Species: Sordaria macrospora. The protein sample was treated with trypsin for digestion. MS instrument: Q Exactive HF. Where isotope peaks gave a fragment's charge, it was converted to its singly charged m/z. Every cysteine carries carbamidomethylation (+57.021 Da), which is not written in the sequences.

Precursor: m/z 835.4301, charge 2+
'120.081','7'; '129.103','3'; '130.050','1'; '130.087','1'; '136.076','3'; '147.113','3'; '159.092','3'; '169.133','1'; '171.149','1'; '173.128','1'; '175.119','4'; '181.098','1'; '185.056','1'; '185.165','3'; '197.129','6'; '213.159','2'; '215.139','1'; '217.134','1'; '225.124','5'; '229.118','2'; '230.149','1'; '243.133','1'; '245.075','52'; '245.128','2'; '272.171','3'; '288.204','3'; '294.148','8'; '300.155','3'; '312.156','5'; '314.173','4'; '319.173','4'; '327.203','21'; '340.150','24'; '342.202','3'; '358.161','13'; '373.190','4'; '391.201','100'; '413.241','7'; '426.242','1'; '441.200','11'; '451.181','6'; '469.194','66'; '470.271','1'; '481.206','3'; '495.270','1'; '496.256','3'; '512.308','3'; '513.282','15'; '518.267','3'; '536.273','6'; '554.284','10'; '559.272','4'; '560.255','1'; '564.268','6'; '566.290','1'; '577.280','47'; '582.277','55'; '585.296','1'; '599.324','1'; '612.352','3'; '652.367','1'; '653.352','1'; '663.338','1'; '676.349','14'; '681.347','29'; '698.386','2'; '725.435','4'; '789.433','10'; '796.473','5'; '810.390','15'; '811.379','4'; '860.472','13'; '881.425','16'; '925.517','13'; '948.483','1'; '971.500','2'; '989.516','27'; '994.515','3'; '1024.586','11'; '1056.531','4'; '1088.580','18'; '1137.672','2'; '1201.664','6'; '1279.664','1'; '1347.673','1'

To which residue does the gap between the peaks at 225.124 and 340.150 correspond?
The separation is 115.026, consistent with aspartate (D) at residue mass 115.027.

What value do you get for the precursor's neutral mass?
The value is 1668.846 Da, the product of (m/z − 1.00728) and 2.

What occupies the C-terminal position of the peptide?
Lysine (K).

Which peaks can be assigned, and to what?
129.103 is y1-H2O+ | 130.087 is y1-NH3+ | 147.113 is y1+ | 159.092 is imm. W | 185.165 is int LV-CO | 197.129 is a2+ | 213.159 is int LV | 215.139 is int EL-CO | 225.124 is b2+ | 229.118 is int ID | 230.149 is y2-CH4SO+ | 243.133 is int EL | 245.075 is int DE | 294.148 is y2+ | 300.155 is int VEA | 312.156 is a3+ | 314.173 is int EAI | 327.203 is y3-CH4SO+ | 340.150 is b3+ | 342.202 is int ELV | 358.161 is int IDE | 373.190 is y3-H2O+ | 391.201 is y3+ | 413.241 is int LVEA | 441.200 is a4+ | 451.181 is b4-H2O+ | 469.194 is b4+ | 513.282 is y4-CH4SO+ | 554.284 is a5+ | 559.272 is y4-H2O+ | 560.255 is y4-NH3+ | 564.268 is b5-H2O+ | 577.280 is y4+ | 582.277 is b5+ | 612.352 is y5-CH4SO+ | 653.352 is a6+ | 663.338 is b6-H2O+ | 676.349 is y5+ | 681.347 is b6+ | 725.435 is y6-CH4SO+ | 789.433 is y6+ | 796.473 is y7-CH4SO+ | 810.390 is b7+ | 860.472 is y7+ | 881.425 is b8+ | 925.517 is y8-CH4SO+ | 971.500 is y8-H2O+ | 989.516 is y8+ | 994.515 is b9+ | 1024.586 is y9-CH4SO+ | 1088.580 is y9+ | 1137.672 is y10-CH4SO+ | 1201.664 is y10+ | 1279.664 is b11+

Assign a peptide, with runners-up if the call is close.
[Gln->pyro-Glu]-QIDELVEAIVWPM[Oxidation]K
Match probability: 99%
Also possible: none in contention

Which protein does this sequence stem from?
26S proteasome regulatory subunit 6A (SMACR_07333, A0A8S8ZH55), residues 215 to 228.

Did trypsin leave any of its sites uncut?
No, none.

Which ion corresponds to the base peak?
m/z 391.201 represents y3+, namely the last 3 residues (PMK), charge 1+.